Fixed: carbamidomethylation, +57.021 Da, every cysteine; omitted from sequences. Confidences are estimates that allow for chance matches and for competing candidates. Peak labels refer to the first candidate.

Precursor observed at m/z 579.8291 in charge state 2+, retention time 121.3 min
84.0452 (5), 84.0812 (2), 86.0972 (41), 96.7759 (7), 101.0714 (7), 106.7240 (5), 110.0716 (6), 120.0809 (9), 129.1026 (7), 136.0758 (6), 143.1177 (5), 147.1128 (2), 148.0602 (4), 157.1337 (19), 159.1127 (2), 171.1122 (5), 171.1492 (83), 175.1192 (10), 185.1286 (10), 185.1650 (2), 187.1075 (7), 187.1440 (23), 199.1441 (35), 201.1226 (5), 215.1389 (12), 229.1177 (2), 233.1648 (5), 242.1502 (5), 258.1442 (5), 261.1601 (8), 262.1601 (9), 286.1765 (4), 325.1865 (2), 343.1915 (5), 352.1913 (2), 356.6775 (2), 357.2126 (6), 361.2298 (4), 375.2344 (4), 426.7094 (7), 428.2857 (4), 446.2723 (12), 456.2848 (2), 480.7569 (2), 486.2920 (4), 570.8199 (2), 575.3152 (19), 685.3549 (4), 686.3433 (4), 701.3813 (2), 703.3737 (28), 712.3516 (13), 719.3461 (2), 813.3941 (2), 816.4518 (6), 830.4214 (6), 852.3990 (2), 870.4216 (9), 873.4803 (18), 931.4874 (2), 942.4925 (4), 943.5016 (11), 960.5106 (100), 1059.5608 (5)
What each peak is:
84.0452  immonium E-H2O
86.0972  immonium L/I
101.0714  immonium Q
143.1177  int. GL-CO
157.1337  int. AI-CO
159.1127  int. VS-CO
171.1122  int. GL
171.1492  a_2
175.1192  y_1
185.1286  int. AI
187.1075  int. VS
199.1441  b_2
201.1226  int. IS
242.1502  int. LQ
258.1442  int. SGL
286.1765  b_3
325.1865  b_4-H2O
352.1913  y_6²⁺
357.2126  int. VSGL
375.2344  y_3
428.2857  a_5
446.2723  y_4
456.2848  b_5
480.7569  y_9²⁺
570.8199  p-H2O²⁺
575.3152  y_5
686.3433  y_6-NH3
703.3737  y_6
816.4518  y_7
873.4803  y_8
942.4925  y_9-H2O
960.5106  y_9
Interpretation: VVSGLQEAISR
Confidence: 99%
Other possibilities: none found
PTMs: none
Molecular formula: C49H87N15O17
Monoisotopic mass: 1157.6404 Da
Precursor error: +2.8 ppm
Intensity explained: 71%
Bonds covered: 8 of 10
Precursor neutral mass: 1157.644 Da
Order not shown by the fragments: I9-S10

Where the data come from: The protease used was trypsin. Run on Q Exactive, fragmented with HCD.